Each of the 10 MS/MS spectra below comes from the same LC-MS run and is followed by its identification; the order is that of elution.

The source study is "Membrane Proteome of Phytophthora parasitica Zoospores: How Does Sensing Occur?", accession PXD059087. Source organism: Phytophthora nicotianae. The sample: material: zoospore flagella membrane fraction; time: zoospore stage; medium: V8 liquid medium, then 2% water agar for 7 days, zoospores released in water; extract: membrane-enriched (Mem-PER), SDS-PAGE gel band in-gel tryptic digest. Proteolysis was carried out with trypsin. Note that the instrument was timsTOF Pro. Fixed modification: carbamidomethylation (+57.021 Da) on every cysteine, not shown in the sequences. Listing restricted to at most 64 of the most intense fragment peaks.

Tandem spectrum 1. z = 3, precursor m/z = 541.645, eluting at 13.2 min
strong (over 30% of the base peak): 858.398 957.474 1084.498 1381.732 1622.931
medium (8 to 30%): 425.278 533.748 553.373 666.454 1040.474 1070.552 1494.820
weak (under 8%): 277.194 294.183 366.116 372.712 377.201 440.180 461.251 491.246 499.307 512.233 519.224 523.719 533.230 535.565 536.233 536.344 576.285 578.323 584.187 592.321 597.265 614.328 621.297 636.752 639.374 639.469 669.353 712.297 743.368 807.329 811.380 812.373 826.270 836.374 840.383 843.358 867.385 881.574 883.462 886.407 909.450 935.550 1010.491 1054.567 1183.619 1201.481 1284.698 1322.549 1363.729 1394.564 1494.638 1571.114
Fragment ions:
| m/z | ion |
|---|---|
| 499.31 | y4 |
| 614.33 | y5 |
| 743.37 | y6 |
| 858.40 | y7 |
| 957.47 | y8 |
| 1070.55 | y9 |
| 1183.62 | y10 |
| 592.32 | y10(2+) |
| 1284.70 | y11 |
| 1381.73 | y12 |
| 461.25 | y12(3+) |
| 1494.82 | y13 |
| 553.37 | b5 |
| 277.19 | b5(2+) |
| 666.45 | b6 |
| 840.38 | y7-H2O |
| 1363.73 | y12-H2O |
| 536.34 | b5-NH3 |
| 425.28 | LPTI internal |
| 639.37 | PTILVD internal |
Sequence: KLPTILVDEDSHKK (99%)

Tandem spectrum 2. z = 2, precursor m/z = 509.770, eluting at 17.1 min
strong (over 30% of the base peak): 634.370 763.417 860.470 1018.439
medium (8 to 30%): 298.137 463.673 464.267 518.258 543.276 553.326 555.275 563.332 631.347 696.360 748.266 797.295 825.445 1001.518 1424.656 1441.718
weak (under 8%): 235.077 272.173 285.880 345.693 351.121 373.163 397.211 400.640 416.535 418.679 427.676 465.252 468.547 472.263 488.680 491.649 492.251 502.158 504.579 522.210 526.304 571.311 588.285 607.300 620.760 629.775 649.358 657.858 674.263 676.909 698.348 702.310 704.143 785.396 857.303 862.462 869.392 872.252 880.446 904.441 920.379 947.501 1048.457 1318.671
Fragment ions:
| m/z | ion |
|---|---|
| 464.27 | y4 |
| 563.33 | y5 |
| 634.37 | y6 |
| 763.42 | y7 |
| 860.47 | y8 |
| 947.50 | y9 |
| 555.28 | b6 |
| 465.25 | y9-H2O(2+) |
| 397.21 | PEAV internal |
Sequence: ASPEAVAAFR (99%)

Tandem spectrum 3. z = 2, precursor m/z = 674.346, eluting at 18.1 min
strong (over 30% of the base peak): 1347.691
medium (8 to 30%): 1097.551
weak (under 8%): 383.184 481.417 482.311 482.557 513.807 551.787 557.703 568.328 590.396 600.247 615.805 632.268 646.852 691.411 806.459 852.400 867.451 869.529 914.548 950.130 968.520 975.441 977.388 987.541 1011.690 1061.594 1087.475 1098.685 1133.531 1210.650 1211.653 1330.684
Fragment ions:
| m/z | ion |
|---|---|
| 867.45 | y7 |
| 968.52 | y8 |
| 1097.55 | y9 |
| 1210.65 | y10 |
| 1347.69 | prec |
| 1211.65 | y10+i |
Sequence: HLETYDVTTIR (90%)

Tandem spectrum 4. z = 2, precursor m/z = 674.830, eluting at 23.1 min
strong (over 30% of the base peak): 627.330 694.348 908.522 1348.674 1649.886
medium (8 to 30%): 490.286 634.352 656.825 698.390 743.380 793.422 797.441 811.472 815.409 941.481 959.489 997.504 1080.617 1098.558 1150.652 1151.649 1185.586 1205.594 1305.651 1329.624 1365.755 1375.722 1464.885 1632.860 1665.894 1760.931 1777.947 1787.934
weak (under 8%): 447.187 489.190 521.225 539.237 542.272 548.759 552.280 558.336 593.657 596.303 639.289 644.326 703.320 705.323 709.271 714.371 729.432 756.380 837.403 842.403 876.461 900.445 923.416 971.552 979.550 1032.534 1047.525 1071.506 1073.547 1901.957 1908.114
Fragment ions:
| m/z | ion |
|---|---|
| 694.35 | y6 |
| 793.42 | y7 |
| 997.50 | y9 |
| 1098.56 | y10 |
| 1185.59 | y11 |
Sequence: YSTGFVTADM[+15.9949]IK (90%)

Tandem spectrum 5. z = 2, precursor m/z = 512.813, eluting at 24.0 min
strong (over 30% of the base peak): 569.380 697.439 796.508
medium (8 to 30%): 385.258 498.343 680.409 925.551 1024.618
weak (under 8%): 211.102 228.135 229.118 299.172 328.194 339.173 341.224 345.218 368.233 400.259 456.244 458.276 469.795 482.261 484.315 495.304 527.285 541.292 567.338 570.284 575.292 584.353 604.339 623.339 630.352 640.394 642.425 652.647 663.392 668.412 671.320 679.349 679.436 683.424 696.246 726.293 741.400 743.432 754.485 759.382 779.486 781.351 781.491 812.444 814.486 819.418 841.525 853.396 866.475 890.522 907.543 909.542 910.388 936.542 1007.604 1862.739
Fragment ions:
| m/z | ion |
|---|---|
| 385.26 | y3 |
| 498.34 | y4 |
| 569.38 | y5 |
| 697.44 | y6 |
| 796.51 | y7 |
| 925.55 | y8 |
| 229.12 | b2 |
| 456.24 | b4 |
| 527.29 | b5 |
| 368.23 | y3-NH3 |
| 680.41 | y6-NH3 |
| 779.49 | y7-NH3 |
| 907.54 | y8-H2O |
| 623.34 | b6-NH3 |
| 1024.62 | prec |
| 228.14 | VQ internal |
| 299.17 | VQA internal |
Sequence: VEVQALPIR (99%)

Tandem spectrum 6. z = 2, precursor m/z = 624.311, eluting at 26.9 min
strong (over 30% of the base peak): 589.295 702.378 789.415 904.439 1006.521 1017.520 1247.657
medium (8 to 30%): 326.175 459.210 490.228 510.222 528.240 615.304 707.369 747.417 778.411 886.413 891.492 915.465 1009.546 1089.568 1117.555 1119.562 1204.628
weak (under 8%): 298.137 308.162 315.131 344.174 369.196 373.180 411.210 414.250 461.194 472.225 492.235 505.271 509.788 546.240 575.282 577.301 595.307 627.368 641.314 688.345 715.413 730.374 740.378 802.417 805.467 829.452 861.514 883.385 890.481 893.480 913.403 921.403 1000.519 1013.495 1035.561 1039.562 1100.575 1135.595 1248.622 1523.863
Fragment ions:
| m/z | ion |
|---|---|
| 490.23 | y4 |
| 589.30 | y5 |
| 702.38 | y6 |
| 789.42 | y7 |
| 904.44 | y8 |
| 1017.52 | y9 |
| 459.21 | b4 |
| 546.24 | b5 |
| 1100.58 | y10-H2O |
| 326.18 | b3-H2O |
| 528.24 | b5-H2O |
| 641.31 | b6-H2O |
| 740.38 | b7-H2O |
| 615.30 | prec-H2O(2+) |
Sequence: ETIDSLVEDAR (99%)

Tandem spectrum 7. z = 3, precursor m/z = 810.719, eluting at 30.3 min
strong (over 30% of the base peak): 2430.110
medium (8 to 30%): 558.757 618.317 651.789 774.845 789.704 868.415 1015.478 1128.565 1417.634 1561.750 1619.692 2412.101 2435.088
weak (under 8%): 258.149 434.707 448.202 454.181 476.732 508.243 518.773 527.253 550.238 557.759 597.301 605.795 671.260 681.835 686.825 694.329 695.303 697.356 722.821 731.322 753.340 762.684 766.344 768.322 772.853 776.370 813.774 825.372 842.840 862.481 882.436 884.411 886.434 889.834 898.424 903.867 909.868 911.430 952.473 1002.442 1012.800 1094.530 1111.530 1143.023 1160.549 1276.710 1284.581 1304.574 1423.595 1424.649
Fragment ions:
| m/z | ion |
|---|---|
| 618.32 | y6 |
| 868.42 | y8 |
| 434.71 | y8(2+) |
| 1015.48 | y9 |
| 508.24 | y9(2+) |
| 1128.57 | y10 |
| 731.32 | y13(2+) |
| 774.85 | y14(2+) |
| 527.25 | b5 |
| 882.44 | b9 |
| 558.76 | b11(2+) |
| 651.79 | b13(2+) |
| 825.37 | b16(2+) |
| 1111.53 | y10-NH3 |
| 722.82 | y13-NH3(2+) |
| 766.34 | y14-NH3(2+) |
| 694.33 | b7-H2O |
| 695.30 | b7-NH3 |
| 476.73 | b10-NH3(2+) |
| 550.24 | b11-NH3(2+) |
| 1284.58 | b13-H2O |
| 772.85 | b15-H2O(2+) |
Sequence: DKPADGQVASM[+15.9949]GELFSYADGIDK (90%)

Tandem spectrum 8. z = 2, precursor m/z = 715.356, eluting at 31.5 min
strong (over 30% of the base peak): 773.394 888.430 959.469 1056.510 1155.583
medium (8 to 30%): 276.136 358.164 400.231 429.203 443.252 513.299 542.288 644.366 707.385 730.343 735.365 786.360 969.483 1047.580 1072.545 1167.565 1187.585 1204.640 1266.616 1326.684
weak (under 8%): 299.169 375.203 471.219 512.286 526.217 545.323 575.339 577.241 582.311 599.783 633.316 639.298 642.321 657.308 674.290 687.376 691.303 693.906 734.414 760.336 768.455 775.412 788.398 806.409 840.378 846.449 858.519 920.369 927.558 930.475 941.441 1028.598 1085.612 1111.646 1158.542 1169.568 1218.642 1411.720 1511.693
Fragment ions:
| m/z | ion |
|---|---|
| 400.23 | y3 |
| 644.37 | y5 |
| 773.39 | y6 |
| 888.43 | y7 |
| 959.47 | y8 |
| 1072.55 | y9 |
| 1187.59 | y10 |
| 358.16 | b3 |
| 542.29 | b5 |
| 657.31 | b6 |
| 786.36 | b7 |
| 1158.54 | b10 |
| 941.44 | y8-H2O |
| 1169.57 | y10-H2O |
| 639.30 | b6-H2O |
| 429.20 | EDLA internal |
Sequence: LEDLADEMLQPR (99%)

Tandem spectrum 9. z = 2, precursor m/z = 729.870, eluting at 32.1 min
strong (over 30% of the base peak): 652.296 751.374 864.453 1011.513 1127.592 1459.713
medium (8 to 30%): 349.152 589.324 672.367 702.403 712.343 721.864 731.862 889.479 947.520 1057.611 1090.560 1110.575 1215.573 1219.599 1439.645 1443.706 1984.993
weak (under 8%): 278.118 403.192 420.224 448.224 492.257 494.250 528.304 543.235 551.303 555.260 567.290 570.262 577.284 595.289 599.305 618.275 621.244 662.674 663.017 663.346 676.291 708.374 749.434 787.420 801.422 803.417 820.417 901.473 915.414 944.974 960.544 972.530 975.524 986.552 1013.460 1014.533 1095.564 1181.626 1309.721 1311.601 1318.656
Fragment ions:
| m/z | ion |
|---|---|
| 492.26 | y4 |
| 652.30 | y5 |
| 864.45 | y7 |
| 1011.51 | y8 |
| 1110.58 | y9 |
| 1181.63 | y10 |
| 278.12 | b2 |
| 349.15 | b3 |
| 448.22 | b4 |
| 595.29 | b5 |
| 708.37 | b6 |
| 947.52 | y8-CH4SO |
| 577.28 | b5-H2O |
| 420.22 | a4 |
Sequence: YNAVFLVCGM[+15.9949]LR (99%)

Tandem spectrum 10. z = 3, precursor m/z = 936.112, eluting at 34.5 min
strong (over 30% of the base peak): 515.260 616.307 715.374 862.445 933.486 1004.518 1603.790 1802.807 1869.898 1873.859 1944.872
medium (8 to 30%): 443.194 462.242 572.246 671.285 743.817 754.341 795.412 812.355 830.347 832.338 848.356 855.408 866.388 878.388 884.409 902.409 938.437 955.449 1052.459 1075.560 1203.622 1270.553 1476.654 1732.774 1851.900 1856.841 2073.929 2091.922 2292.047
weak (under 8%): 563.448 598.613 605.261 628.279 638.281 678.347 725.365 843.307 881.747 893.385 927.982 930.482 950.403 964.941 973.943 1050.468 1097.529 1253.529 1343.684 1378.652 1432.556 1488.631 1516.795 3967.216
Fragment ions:
| m/z | ion |
|---|---|
| 515.26 | y4 |
| 616.31 | y5 |
| 715.37 | y6 |
| 862.45 | y7 |
| 933.49 | y8 |
| 1004.52 | y9 |
| 1075.56 | y10 |
| 1203.62 | y11 |
| 725.37 | y13(2+) |
| 848.36 | b8 |
| 1050.47 | b10 |
| 1270.55 | b12 |
| 1802.81 | b17 |
| 1873.86 | b18 |
| 1944.87 | b19 |
| 2091.92 | b20 |
| 2292.05 | b22 |
| 443.19 | b5-H2O |
| 830.35 | b8-H2O |
| 1253.53 | b12-NH3 |
| 1856.84 | b18-NH3 |
| 2073.93 | b20-H2O |
Sequence: ASTSNQCVTTGYSFVQAAAFVTPENR (90%)